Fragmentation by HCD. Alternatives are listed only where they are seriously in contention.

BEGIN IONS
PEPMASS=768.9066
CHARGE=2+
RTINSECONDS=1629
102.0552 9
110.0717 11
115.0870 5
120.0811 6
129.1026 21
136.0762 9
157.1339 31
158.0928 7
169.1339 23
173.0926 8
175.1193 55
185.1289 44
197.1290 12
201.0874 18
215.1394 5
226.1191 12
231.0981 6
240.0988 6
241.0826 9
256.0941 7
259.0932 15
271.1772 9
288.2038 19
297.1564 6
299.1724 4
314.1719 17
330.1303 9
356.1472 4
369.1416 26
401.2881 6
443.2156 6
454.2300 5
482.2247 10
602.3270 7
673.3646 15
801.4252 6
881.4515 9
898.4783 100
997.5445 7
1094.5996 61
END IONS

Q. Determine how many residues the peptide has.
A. 14 residues long.

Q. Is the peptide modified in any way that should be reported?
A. No, there is none to report.

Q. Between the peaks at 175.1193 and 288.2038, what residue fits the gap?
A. The two peaks differ by 113.0845; this matches leucine or isoleucine (L/I), residue mass 113.0841.

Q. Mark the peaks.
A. 175.1193: y1, 288.2038: y2, 602.3270: y5, 673.3646: y6, 801.4252: y7, 898.4783: y8, 997.5445: y9, 1094.5996: y10, 185.1289: b2, 314.1719: b3, 443.2156: b4, 158.0928: y1-NH3, 271.1772: y2-NH3, 881.4515: y8-NH3, 157.1339: a2, 169.1339: internal-PV-CO, 173.0926: internal-AE-CO, 197.1290: internal-PV, 201.0874: internal-AE, 226.1191: internal-PQ, 231.0981: internal-EE-CO, 241.0826: internal-EE-H2O, 259.0932: internal-EE, 297.1564: internal-PQA, 330.1303: internal-AEE, 356.1472: internal-EEP, 102.0552: immonium E

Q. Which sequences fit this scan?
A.
1) LAEEPVPQAGQELR 0.99